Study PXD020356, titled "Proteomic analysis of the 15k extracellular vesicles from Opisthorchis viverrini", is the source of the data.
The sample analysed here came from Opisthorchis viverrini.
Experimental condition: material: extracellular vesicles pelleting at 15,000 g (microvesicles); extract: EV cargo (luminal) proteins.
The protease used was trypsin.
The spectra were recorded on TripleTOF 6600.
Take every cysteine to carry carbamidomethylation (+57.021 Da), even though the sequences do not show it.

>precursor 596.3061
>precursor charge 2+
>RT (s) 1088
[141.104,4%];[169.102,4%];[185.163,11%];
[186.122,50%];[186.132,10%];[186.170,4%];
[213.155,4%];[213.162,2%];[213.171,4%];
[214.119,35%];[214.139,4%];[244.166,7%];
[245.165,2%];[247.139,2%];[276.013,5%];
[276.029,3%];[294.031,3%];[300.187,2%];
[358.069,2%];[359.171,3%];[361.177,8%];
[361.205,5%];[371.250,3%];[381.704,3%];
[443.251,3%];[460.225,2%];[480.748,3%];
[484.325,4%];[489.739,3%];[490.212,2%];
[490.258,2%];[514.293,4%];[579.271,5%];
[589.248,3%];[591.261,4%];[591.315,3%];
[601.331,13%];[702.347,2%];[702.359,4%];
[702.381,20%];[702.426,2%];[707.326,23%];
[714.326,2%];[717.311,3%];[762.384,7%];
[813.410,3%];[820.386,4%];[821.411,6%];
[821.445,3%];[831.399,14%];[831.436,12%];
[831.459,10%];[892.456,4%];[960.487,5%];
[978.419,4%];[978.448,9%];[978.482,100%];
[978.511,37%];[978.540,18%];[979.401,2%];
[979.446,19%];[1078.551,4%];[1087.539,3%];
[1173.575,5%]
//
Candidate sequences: {"NVFETSAAQPK": "99%"}
Formula: C52H82N14O18
Calculated monoisotopic mass: 1190.5932 Da
Mass error: +3.8 ppm
Cleavages seen: 7 of 10
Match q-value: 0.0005
Precursor neutral mass: 1190.598 Da
Annotated peaks: 978.482 y9; 186.122 a2; 214.119 b2; 702.381 y7; 601.331 y6; 831.436 y8; 244.166 y2; 960.487 y9-18; 514.293 y5; 820.386 b8; 480.748 y9-18(2+); 813.410 y8-18